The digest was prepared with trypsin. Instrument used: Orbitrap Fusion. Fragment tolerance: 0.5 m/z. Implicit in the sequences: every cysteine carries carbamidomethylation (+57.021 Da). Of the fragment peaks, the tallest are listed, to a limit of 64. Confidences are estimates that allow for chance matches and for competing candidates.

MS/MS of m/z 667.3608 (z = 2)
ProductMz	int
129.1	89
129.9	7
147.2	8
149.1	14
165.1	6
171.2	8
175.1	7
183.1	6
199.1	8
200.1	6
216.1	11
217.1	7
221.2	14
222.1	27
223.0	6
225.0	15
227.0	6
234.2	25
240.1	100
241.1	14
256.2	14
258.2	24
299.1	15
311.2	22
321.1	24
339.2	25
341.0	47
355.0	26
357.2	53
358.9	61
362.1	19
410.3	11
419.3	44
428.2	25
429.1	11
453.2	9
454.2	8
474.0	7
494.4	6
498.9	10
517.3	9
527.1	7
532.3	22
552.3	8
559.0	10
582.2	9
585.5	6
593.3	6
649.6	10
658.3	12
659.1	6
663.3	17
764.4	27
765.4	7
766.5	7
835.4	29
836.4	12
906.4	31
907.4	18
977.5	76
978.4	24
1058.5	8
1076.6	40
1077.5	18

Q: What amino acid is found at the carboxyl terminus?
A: Residue: lysine (K).

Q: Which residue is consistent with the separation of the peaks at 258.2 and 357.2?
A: Taking the difference yields 99.0, in agreement with valine (V), residue mass 99.1.

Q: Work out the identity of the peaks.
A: 147.2 is y1, 234.2 is y2, 362.1 is y3, 419.3 is y4, 532.3 is y5, 663.3 is y6, 764.4 is y7, 835.4 is y8, 906.4 is y9, 977.5 is y10, 1076.6 is y11, 258.2 is b2, 357.2 is b3, 428.2 is b4, 129.1 is y1-H2O, 216.1 is y2-H2O, 1058.5 is y11-H2O, 240.1 is b2-H2O, 339.2 is b3-H2O, 410.3 is b4-H2O, 552.3 is b6-H2O, 658.3 is precursor-H2O^2+, 765.4 is y7 iso1, 836.4 is y8 iso1, 907.4 is y9 iso1, 978.4 is y10 iso1, 1077.5 is y11 iso1

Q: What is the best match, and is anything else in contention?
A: EKVAAATMLGQSK (secure)

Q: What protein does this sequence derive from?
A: L-glutamate gamma-semialdehyde dehydrogenase (rocA, I7GET1), residues 120 to 132.

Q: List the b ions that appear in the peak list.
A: b2, b3 and b4.

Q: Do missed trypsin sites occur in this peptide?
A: 1: after K2.